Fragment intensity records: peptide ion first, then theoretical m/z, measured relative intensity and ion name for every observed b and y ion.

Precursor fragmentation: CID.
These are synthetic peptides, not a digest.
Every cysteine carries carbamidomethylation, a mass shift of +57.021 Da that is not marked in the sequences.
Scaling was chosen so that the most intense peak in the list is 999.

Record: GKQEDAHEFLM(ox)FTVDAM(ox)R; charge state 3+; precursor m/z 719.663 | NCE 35
1599.73 (4) = y13
1528.69 (4) = y12
1449.65 (10) = b12
1391.63 (26) = y11
1302.58 (36) = b11
1262.59 (65) = y10
1155.54 (191) = b10
1115.52 (90) = y9
1050.48 (24) = y17^2
1042.46 (146) = b9
1002.44 (282) = y8
991.93 (86) = b17^2
986.43 (602) = y16^2
922.40 (317) = y15^2
918.42 (76) = b16^2
895.39 (146) = b8
882.90 (356) = b15^2
857.88 (197) = y14^2
855.40 (806) = y7
825.39 (401) = b14^2
800.37 (458) = y13^2
775.85 (760) = b13^2
766.35 (370) = b7
764.85 (137) = y12^2
725.33 (66) = b12^2
708.33 (999) = y6
696.32 (190) = y11^2
651.79 (752) = b11^2
631.80 (89) = y10^2
629.29 (137) = b6
607.29 (901) = y5
578.28 (435) = b10^2
558.26 (338) = y9^2
558.25 (338) = b5
521.73 (283) = b9^2
508.22 (560) = y4
501.72 (97) = y8^2
448.20 (115) = b8^2
443.22 (79) = b4
428.21 (44) = y7^2
393.19 (270) = y3
383.68 (29) = b7^2
354.67 (10) = y6^2
322.15 (39) = y2
315.15 (20) = b6^2
314.18 (43) = b3
304.15 (10) = y5^2
222.12 (6) = b4^2

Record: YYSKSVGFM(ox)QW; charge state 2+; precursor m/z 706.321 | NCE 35
1248.57 (21) = y10
1207.55 (251) = b10
1085.51 (991) = y9
1079.49 (350) = b9
998.48 (189) = y8
932.45 (666) = b8
870.38 (255) = y7
785.38 (247) = b7
783.35 (187) = y6
728.36 (837) = b6
684.28 (999) = y5
629.29 (199) = b5
627.26 (179) = y4
624.79 (187) = y10^2
604.28 (327) = b10^2
543.26 (125) = y9^2
542.26 (120) = b4
540.25 (38) = b9^2
480.19 (818) = y3
414.17 (139) = b3
393.20 (3) = b7^2
333.16 (238) = y2
327.13 (314) = b2
315.15 (215) = b5^2
205.10 (30) = y1

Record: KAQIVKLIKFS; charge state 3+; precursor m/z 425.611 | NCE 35
1022.71 (1) = b9
947.63 (12) = y8
894.61 (35) = b8
834.54 (17) = y7
781.53 (5) = b7
735.48 (126) = y6
668.45 (78) = b6
607.38 (309) = y5
585.39 (104) = b10^2
573.87 (999) = y10^2
540.35 (141) = b5
538.35 (257) = y9^2
511.86 (90) = b9^2
494.30 (264) = y4
474.32 (27) = y8^2
447.81 (26) = b8^2
441.28 (70) = b4
417.78 (27) = y7^2
391.27 (332) = b7^2
381.21 (178) = y3
368.24 (190) = y6^2
334.73 (4) = b6^2
328.20 (13) = b3
304.19 (180) = y5^2
270.68 (8) = b5^2
253.12 (130) = y2
247.65 (2) = y4^2
221.14 (3) = b4^2
200.14 (37) = b2
191.11 (2) = y3^2
164.60 (1) = b3^2